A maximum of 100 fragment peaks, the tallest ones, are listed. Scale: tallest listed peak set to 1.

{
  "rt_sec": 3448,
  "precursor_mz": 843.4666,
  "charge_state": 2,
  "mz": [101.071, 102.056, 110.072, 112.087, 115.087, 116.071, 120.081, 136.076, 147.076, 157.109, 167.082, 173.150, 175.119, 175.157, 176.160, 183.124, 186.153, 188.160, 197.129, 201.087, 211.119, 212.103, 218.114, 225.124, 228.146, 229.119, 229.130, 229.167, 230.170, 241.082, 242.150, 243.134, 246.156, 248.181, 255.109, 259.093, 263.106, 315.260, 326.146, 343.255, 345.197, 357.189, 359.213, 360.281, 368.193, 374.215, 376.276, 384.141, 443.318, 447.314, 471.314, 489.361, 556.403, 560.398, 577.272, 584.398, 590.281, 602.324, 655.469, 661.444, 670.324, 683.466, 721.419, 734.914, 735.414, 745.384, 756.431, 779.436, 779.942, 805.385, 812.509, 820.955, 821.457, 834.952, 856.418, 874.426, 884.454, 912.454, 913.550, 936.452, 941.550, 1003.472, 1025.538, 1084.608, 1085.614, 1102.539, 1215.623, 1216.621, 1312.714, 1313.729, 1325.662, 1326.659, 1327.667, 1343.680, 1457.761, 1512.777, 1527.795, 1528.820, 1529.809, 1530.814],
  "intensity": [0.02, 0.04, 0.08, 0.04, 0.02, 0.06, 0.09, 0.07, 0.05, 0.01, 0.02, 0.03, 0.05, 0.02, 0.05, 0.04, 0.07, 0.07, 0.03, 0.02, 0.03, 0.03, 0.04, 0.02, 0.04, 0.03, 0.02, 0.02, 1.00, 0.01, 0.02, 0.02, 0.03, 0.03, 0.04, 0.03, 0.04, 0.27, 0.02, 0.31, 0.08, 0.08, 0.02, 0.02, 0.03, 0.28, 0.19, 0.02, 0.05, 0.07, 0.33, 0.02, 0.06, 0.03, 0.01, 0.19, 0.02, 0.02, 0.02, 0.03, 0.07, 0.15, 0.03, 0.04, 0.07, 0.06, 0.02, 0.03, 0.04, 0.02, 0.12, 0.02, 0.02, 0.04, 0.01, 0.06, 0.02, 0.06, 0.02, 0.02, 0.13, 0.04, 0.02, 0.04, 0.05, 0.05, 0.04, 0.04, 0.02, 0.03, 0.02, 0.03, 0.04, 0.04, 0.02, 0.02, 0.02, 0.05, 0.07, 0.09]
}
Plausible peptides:
1. [+229.1629]-IQLLEEELDRAQ | 99%
Chemical formula: C70[13C]4H125N18[15N]O25
Calculated monoisotopic mass: 1684.9199 Da
Matched intensity: 53%
Cleavages seen: 7 of 11
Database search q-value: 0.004
From protein: Tropomyosin alpha-4 chain (Tpm4, Q6IRU2)
Precursor neutral mass: 1684.919 Da
Order taken from the database: L4-E7, L8-D9
Peak assignments: y1 = 147.076, y2 = 218.114, y3 = 374.215, y5 = 602.324, y9 = 1102.539, y10 = 1215.623, y11 = 1343.680, b1 = 343.255, b2 = 471.314, b3 = 584.398, b7 = 1084.608, b9 = 1312.714, b10^2 = 734.914, y2-NH3 = 201.087, y3-NH3 = 357.189, y11-H2O = 1325.662, y11-NH3 = 1326.659, a1 = 315.260, a2 = 443.318, a3 = 556.403, parent-NH3^2 = 834.952, immonium Q = 101.071, immonium E = 102.056, immonium R-NH3 = 112.087, intact tag = 230.170, b10^2 iso1 = 735.414, b7 iso1 = 1085.614, y10 iso1 = 1216.621, y11-NH3 iso1 = 1327.667

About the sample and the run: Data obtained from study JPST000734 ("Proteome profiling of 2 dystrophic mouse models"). Material from Mus musculus was analysed. Conditions of this sample: strain: C57BL/6 background; material: tibialis anterior muscle; health: mixed: healthy and Duchenne muscular dystrophy models; multiplexed genotypes: wild type, mdx, mdx52 (3 mice each); fraction: IEF fraction 26. Proteolysis: trypsin. For these measurements the instrument was Q Exactive and fragmentation was done by HCD.